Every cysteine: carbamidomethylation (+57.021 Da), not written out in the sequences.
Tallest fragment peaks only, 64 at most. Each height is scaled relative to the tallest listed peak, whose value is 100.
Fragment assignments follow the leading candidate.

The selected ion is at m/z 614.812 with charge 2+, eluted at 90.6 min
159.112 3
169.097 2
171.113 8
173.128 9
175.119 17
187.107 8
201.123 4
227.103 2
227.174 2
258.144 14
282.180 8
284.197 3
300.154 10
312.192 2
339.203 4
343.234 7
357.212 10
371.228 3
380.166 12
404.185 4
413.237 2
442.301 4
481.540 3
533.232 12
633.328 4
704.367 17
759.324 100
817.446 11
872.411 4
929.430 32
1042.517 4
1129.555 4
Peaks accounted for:
y6	759.324
y8	929.430
y1	175.119
int(SIG)	258.144
y4	533.232
y6++	380.166
b4	357.212
int(SI-CO)	173.128
b2	187.107
b3-H2O	282.180
int(IG)	171.113
y9	1042.517
int(SI)	201.123
b4-H2O	339.203
y3	404.185
y7	872.411
y10	1129.555
int(SIGL)	371.228
a2	159.112
int(IGL)	284.197
b2-H2O	169.097
int(PE)	227.103
Assignment: VSIGLPEENDR
Chance of being right: 0.99
Modified residues: none
Molecular formula: C51H85N15O20
Matched intensity: 81%
Bonds covered: 8 of 10
Protein: Histidinol-phosphate aminotransferase 2 (hisC2, Q9HZ68)
Protein's organism: Pseudomonas aeruginosa

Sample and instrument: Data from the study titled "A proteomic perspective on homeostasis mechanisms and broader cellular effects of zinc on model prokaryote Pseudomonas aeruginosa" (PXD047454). Organism of origin: Pseudomonas aeruginosa PAO1. Conditions of this sample: material: cells; medium: M9 minimal medium; time: 16 h (mid-log phase). Protease for the digest: trypsin. Measurements were performed with Q Exactive as the instrument.